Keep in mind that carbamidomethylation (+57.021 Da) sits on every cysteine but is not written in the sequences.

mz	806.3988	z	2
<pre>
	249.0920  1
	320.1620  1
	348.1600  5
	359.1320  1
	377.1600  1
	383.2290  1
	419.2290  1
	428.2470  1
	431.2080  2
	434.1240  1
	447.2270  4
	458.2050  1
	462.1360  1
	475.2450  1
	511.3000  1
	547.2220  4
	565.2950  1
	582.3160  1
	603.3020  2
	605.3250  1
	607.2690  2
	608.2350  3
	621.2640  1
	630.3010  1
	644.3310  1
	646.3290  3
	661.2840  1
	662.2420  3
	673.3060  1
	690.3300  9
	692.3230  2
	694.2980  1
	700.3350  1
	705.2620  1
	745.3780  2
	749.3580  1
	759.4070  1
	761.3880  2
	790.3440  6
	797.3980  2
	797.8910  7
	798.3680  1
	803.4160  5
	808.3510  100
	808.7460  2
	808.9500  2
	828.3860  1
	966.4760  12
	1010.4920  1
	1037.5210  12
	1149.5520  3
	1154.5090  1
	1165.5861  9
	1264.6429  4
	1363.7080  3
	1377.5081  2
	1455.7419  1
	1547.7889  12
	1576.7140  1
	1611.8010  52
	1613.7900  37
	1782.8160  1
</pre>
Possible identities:
1. M(ox)TVVQAYIGGTHYR (99%)
Chemical formula: C71H110N20O21S | Explained intensity: 38% | Bond coverage: 8 of 13 | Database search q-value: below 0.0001 | Source protein: Plasma membrane calcium-transporting ATPase 4 (Atp2b4, Q6Q477) | Residues: 476-489 | Taxon: Mus musculus | Neutral mass: 1610.783 Da | Residues whose order the peaks leave open: M1-T2, G9-T11, H12-R14
Identified fragments: 475.2450 [y3], 690.3300 [y6], 803.4160 [y7], 966.4760 [y8], 1037.5210 [y9], 1165.5861 [y10], 1264.6429 [y11], 1363.7080 [y12], 249.0920 [b2], 348.1600 [b3], 447.2270 [b4], 646.3290 [b6], 673.3060 [y6-NH3], 383.2290 [b4-CH4SO], 320.1620 [a3], 797.3980 [precursor-H2O(2+)], 797.8910 [precursor-NH3(2+)], 1611.8010 [precursor]

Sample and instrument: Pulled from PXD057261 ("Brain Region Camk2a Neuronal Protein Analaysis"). organism=Mus musculus. Sample conditions: extract: BONCAT-labelled protein enrichment (DBCO beads). Digestion protease: trypsin. Note that the instrument was timsTOF Pro.